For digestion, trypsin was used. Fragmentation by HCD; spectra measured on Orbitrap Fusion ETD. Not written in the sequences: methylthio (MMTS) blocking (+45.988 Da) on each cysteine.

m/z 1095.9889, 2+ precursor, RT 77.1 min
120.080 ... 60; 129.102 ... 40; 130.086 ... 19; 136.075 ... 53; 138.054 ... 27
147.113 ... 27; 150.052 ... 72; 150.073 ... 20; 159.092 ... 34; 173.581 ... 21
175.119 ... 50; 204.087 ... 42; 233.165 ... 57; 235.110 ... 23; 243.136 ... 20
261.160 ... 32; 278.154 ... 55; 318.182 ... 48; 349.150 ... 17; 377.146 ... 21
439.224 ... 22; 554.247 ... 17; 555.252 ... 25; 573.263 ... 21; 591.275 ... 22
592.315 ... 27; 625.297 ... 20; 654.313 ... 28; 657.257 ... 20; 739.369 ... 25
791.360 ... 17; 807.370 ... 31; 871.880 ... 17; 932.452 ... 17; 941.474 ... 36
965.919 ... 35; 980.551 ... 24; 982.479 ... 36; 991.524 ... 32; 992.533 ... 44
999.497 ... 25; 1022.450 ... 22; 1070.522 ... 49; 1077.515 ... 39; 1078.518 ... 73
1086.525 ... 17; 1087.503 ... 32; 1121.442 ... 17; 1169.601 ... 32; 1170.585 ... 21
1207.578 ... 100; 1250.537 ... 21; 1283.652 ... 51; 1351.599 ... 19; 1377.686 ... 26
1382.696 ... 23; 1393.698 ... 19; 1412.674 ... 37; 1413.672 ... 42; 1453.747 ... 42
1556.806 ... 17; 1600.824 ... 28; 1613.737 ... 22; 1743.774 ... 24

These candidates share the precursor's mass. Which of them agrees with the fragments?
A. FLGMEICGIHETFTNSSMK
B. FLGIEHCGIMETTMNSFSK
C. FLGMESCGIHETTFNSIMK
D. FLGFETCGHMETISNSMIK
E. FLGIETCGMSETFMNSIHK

Answer: C
Matched b and y fragment ions: 10 for A, 5 for B, 16 for C, 6 for D and 5 for E.

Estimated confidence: 0.99
Ion assignments: 147.113 = y1 | 278.154 = y2 | 592.315 = y5 | 739.369 = y6 | 941.474 = y8 | 1070.522 = y9 | 1207.578 = y10 | 1377.686 = y12 | 1613.737 = y14 | 807.370 = y14++ | 871.880 = y15++ | 965.919 = y17++ | 1022.450 = y18++ | 261.160 = b2 | 318.182 = b3 | 1121.442 = b10 | 129.102 = y1-H2O | 130.086 = y1-NH3 | 233.165 = a2 | 349.150 = internal FNS | 120.080 = immonium F